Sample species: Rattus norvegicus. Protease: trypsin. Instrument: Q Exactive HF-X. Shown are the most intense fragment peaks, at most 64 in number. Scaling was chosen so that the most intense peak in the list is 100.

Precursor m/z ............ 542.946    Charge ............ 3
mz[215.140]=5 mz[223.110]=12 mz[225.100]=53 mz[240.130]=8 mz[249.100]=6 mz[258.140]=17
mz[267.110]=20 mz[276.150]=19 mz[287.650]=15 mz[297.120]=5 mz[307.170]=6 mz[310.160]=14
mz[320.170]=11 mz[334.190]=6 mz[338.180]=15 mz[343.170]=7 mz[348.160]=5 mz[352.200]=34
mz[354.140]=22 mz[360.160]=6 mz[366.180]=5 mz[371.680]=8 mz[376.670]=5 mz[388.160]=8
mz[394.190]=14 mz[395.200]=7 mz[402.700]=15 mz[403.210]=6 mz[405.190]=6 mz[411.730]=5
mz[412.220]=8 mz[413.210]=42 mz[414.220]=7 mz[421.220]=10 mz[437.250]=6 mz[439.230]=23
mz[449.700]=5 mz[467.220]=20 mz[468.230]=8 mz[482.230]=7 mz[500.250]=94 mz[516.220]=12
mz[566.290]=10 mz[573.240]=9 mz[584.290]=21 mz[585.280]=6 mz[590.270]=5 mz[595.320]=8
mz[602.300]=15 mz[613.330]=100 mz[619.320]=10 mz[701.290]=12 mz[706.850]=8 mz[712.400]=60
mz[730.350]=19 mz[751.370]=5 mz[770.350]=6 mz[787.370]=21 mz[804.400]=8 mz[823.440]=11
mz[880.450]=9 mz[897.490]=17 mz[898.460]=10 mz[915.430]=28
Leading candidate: TIHSYQGQVISHEK
Probability correct: 99%
PTMs: none | Monoisotopic mass: 1625.8162 Da | Matched intensity: 77% | Bond coverage: 11 of 13 | Protein match: Melanoma inhibitory activity protein 2 (Mia2, A0A8I5ZSK4) | Order not shown by the fragments: T1-I2, E13-K14
Annotated peaks: b2 (215.140), int HS (225.100), int HE-18 (249.100), y2-18 (258.140), int HE (267.110), y2 (276.150), y5^2 (307.170), int IHS-18 (320.170), b3-18 (334.190), int IHS (338.180), b3 (352.200), int SHE (354.140), int HSY (388.160), b7^2 (394.190), y3-18 (395.200), y7-18^2 (411.730), y7-17^2 (412.220), y3 (413.210), b4-18 (421.220), int VISH (437.250), b4 (439.230), b8-17^2 (449.700), y4-18 (482.230), y4 (500.250), int HSYQ (516.220), b5-18 (584.290), y5-18 (595.320), b5 (602.300), y5 (613.330), y12^2 (706.850), y6 (712.400), b6 (730.350), b7-17 (770.350), b7 (787.370), y7-17 (823.440), y8-17 (880.450), y8 (897.490), b8 (915.430)